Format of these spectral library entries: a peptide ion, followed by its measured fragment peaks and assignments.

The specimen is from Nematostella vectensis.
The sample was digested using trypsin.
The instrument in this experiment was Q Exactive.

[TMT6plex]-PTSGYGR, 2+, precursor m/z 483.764
{100.051, 9%};{110.071, 10%};{112.086, 26%} = imm R-17;{113.071, 4%};{115.086, 9%};{116.070, 15%};{133.043, 2%};{136.075, 45%} = imm Y;{140.047, 3%};{143.117, 3%}
{153.073, 3%};{157.108, 3%} = y1-18;{158.092, 44%} = y1-17;{172.107, 11%};{173.149, 3%};{175.118, 53%} = y1;{175.156, 5%};{186.152, 4%};{188.159, 13%};{198.087, 4%}
{215.113, 19%} = y2-17;{221.091, 3%} = internal GY;{230.169, 100%} = tag ion;{232.140, 6%} = y2;{248.180, 4%};{277.660, 3%};{344.212, 4%};{363.246, 3%};{376.274, 7%};{378.175, 4%} = y3-17
{398.747, 8%};{400.274, 3%} = a2;{404.293, 3%};{417.186, 3%};{428.270, 7%} = b2;{451.765, 6%};{452.222, 6%} = y4;{457.248, 4%};{461.747, 12%};{468.758, 3%}
{474.757, 14%} = precursor-18^2;{487.307, 3%} = a3;{513.334, 3%};{515.301, 12%} = b3;{521.247, 3%} = y5-18;{522.229, 3%} = y5-17;{539.254, 9%} = y5;{544.327, 3%} = a4;{554.311, 3%} = b4-18;{572.322, 49%} = b4
{640.303, 13%} = y6;{646.364, 6%};{646.863, 12%};{707.391, 25%} = a5;{719.344, 4%};{735.385, 27%} = b5;{737.354, 42%};{765.365, 3%};{775.348, 3%};{791.376, 4%}
{792.369, 12%};{792.401, 11%} = b6;{808.381, 3%};{809.393, 89%}
Estimated probability: 0.99

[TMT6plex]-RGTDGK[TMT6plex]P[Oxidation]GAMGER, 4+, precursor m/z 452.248
{102.055, 10%} = imm E;{104.053, 11%} = imm M;{110.071, 10%};{112.087, 12%} = imm R-17;{115.086, 6%};{116.070, 9%};{143.081, 5%} = internal P[Oxidation]G-28;{157.125, 5%};{158.092, 15%} = y1-17;{171.075, 9%} = internal P[Oxidation]G
{175.118, 73%} = y1;{203.081, 12%};{230.169, 42%} = tag ion;{242.112, 8%} = internal P[Oxidation]GA;{248.180, 4%};{326.144, 6%};{329.685, 4%};{344.155, 5%} = y3-17;{361.182, 13%} = y3;{386.270, 10%} = b1
{415.285, 9%} = internal GK[TMT6plex];{457.296, 9%};{492.222, 14%} = y4;{516.344, 6%} = a3;{527.312, 5%} = b3-17;{543.333, 35%};{561.365, 7%};{563.258, 10%} = y5;{587.380, 26%};{601.330, 18%}
{620.279, 23%} = y6;{642.338, 5%} = b4-17;{659.365, 100%} = b4;{672.367, 15%};{700.362, 4%};{716.387, 11%} = b5;{733.327, 70%} = y7;{733.411, 6%};{887.523, 6%};{902.984, 25%}
{915.518, 7%};{989.478, 10%};{1028.622, 12%};{1045.647, 19%} = a6;{1056.616, 26%} = b6-17;{1073.642, 11%} = b6;{1147.604, 50%} = y9;{1226.682, 6%} = b8-17;{1243.712, 14%} = b8;{1286.753, 21%} = a9
{1297.724, 4%} = b9-17;{1314.748, 32%} = b9;{1417.793, 8%} = a10;{1445.788, 12%} = b10;{1489.712, 5%};{1502.811, 23%} = b11;{1576.803, 6%};{1603.857, 13%};{1630.817, 17%};{1647.836, 59%}
{1676.831, 6%};{1707.861, 5%};{1761.935, 10%};{1787.953, 11%}
Estimated probability: 0.99